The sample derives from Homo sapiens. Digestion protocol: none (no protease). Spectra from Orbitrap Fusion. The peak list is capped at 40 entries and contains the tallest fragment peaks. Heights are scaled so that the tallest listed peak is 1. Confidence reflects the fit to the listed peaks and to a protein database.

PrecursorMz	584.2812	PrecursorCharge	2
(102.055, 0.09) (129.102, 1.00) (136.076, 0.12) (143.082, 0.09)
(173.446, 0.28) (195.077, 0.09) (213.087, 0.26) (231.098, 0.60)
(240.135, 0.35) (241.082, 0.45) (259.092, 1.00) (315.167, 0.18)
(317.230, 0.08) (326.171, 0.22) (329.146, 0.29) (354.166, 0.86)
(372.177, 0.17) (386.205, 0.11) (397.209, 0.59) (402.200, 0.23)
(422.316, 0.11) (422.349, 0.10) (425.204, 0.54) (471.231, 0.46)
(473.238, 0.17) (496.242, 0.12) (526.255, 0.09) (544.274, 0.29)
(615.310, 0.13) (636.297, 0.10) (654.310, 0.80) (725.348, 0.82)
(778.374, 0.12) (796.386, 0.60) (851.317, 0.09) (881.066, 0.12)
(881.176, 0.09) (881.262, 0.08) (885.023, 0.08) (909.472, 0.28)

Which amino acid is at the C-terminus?
Residue: tyrosine (Y).

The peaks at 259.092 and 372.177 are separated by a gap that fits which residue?
The residue matching the gap of 113.085 is leucine or isoleucine (L/I), residue mass 113.084.

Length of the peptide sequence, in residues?
It has 11 residues.

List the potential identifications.
EELAAAGEKSY
Probability correct: 0.99

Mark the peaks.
[(397.209, "y3"), (526.255, "y4"), (654.310, "y6"), (725.348, "y7"), (796.386, "y8"), (909.472, "y9"), (259.092, "b2"), (372.177, "b3"), (636.297, "y6-18"), (778.374, "y8-18"), (241.082, "b2-18"), (354.166, "b3-18"), (425.204, "b4-18"), (496.242, "b5-18"), (102.055, "a1"), (231.098, "a2"), (143.082, "int(AA)"), (315.167, "int(GEK)"), (329.146, "int(AAGE)"), (386.205, "int(AGEK)"), (402.200, "int(GEKS)"), (136.076, "immonium Y")]